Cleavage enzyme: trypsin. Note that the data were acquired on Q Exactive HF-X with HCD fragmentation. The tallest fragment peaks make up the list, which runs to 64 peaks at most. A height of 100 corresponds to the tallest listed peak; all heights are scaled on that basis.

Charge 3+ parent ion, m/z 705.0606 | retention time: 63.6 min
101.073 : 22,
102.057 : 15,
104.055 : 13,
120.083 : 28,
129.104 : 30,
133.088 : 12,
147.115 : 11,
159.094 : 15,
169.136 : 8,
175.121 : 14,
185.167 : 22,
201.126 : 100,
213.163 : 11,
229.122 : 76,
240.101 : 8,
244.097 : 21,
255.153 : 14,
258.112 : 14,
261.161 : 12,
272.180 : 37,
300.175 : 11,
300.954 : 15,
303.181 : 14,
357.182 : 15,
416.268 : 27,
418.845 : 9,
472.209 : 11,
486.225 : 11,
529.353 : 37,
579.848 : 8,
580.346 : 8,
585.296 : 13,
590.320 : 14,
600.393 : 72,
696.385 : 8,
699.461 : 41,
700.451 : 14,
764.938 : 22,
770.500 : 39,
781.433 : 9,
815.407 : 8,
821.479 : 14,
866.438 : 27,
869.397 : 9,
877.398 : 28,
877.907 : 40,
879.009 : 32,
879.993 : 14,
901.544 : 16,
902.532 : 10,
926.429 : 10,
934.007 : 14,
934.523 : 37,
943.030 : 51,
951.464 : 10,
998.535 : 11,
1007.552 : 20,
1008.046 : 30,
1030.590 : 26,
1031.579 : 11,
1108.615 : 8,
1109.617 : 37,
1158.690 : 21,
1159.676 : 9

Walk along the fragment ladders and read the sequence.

The precursor ion at m/z 705.0606 carries charge 3+, so its neutral mass is 2112.160 Da.

With water plus a proton (19.018) as the starting point, the y ladder from the C-terminus reads:
y1 175.121: +156.103 = R
y2 303.181: +128.060 = Q
y3 416.268: +113.087 = L/I
y4 529.353: +113.085 = L/I
y5 600.393: +71.040 = A
y6 699.461: +99.068 = V
y7 770.500: +71.039 = A
y8 901.544: +131.044 = M
y9 1030.590: +129.046 = E
y10 1158.690: +128.100 = K
Gap between the last y ion and the whole peptide (MH+): 954.48 = unidentified residues

b series, read from the N-terminus, beginning at a proton (1.007):
b2 229.122: +228.115 = a gap that may be D + L/I, or E + V (this step gives no order)
b3 357.182: +128.060 = Q
b4 472.209: +115.027 = D
b5 585.296: +113.087 = L/I

The complement of y 1158.690 lies 370.19 from b 585.296: unidentified residues

Sequence with mass gaps: [228.115]QDL[370.19]KEMAVALLQR. L stands for leucine or isoleucine, which have the same mass.

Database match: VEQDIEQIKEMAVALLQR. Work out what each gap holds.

228.115 = VE (calculated 228.111)
370.19 = EQI (calculated 370.185)
Total: 2112.125 Da calculated, 2112.160 Da from the precursor.

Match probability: 99%
Annotation: a2+ 201.126 | b2+ 229.122 | y5+ 600.393 | y16++ 943.030 | y6+ 699.461 | y7+ 770.500 | y16-NH3++ 934.523 | y4+ 529.353 | y17++ M+1 1008.046 | y3+ 416.268 | y9+ 1030.590 | Imm-Q 101.073 | y13++ 764.938 | int. QD 244.097 | y10+ 1158.690 | y17++ 1007.552 | y8+ 901.544 | Imm-E 102.057 | b3+ 357.182 | y1+ 175.121 | int. EQ 258.112 | y2+ 303.181 | y14++ 821.479 | b5+ 585.296 | Imm-M 104.055 | int. EQDI 486.225 | b4+ 472.209 | y17-H2O++ 998.535 | y10++ M+1 580.346 | int. EQ-H2O 240.101 | y10++ 579.848